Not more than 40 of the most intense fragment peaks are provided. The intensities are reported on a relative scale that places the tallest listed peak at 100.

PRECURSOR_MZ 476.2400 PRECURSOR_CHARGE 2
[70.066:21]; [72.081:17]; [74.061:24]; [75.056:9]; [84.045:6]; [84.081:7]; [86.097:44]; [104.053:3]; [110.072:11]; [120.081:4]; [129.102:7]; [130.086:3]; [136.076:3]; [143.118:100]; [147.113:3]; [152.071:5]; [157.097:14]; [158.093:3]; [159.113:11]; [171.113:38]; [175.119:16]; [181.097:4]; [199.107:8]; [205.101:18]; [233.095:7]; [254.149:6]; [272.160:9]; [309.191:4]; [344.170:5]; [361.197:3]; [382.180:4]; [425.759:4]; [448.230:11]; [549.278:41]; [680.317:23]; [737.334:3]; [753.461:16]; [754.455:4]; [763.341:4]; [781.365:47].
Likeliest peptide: GITMTSWR (confident)
Mods: none
Chemical formula: C41H66N12O12S
Calculated mass: 950.4644 Da
Precursor error: +1.1 ppm
Matched intensity: 71%
Bond coverage: 6 of 7
Source protein: 4Fe-4S binding domain protein (HMP0721_1831, E6MIJ6)
Protein positions: 225-232
Organism: Pseudoramibacter alactolyticus
Neutral mass: 950.465 Da
Residues the ladder does not order: G1-I2
Interpreted peaks: 74.061 is Imm-T, 86.097 is Imm-L/I, 104.053 is Imm-M, 143.118 is a2, 158.093 is y1-NH3, 171.113 is b2, 175.119 is y1, 205.101 is internal TM-CO, 233.095 is internal TM, 254.149 is b3-H2O, 272.160 is b3, 344.170 is y2-NH3, 361.197 is y2, 382.180 is y6-H2O++, 448.230 is y3, 549.278 is y4, 680.317 is y5, 781.365 is y6

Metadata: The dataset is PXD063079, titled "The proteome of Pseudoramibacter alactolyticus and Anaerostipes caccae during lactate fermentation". Species listed for the study: Anaerostipes caccae and Pseudoramibacter alactolyticus. The sample: material: cells; time: mid-exponential phase. Proteins were digested with trypsin. Fragmentation: HCD; instrument: Q Exactive.